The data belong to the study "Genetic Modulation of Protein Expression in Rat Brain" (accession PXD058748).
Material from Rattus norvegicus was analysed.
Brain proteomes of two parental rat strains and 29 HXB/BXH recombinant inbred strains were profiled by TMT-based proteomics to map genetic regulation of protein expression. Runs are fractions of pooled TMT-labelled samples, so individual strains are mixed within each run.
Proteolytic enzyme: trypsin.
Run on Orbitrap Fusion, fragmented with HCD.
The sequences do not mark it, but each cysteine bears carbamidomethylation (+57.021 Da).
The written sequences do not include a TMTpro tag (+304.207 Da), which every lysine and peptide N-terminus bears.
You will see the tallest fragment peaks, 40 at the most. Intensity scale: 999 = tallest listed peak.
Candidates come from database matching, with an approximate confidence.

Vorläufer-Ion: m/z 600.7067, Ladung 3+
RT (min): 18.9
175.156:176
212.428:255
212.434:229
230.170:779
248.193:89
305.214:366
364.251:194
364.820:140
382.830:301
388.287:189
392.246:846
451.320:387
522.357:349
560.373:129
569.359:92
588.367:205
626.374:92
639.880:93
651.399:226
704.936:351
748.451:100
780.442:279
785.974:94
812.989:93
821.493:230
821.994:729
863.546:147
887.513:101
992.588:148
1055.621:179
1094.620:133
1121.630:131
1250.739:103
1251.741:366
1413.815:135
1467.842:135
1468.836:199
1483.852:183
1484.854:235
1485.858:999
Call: SPVKEEAK
Posterior probability: 99%
Lower-ranked matches: none
Mods: only the fixed ones; Formula: C62[13C]21H141N13[15N]6O23; Monoisotopic mass: 1799.0974 Da; Explained intensity: 35%; Protein: Neurofilament heavy polypeptide (Nefh, P16884); Protein's organism: Rattus norvegicus; Precursor neutral mass: 1799.098 Da; Residues the ladder does not order: P2-V3
Assigned peaks:
ion	m/z
whole tag	305.214
a1	364.251
b1	392.246
y1	451.320
y2	522.357
a3	560.373
b3	588.367
b6^2+	639.880
y3	651.399
y7^2+	704.936
y4	780.442
internal PVKEE	887.513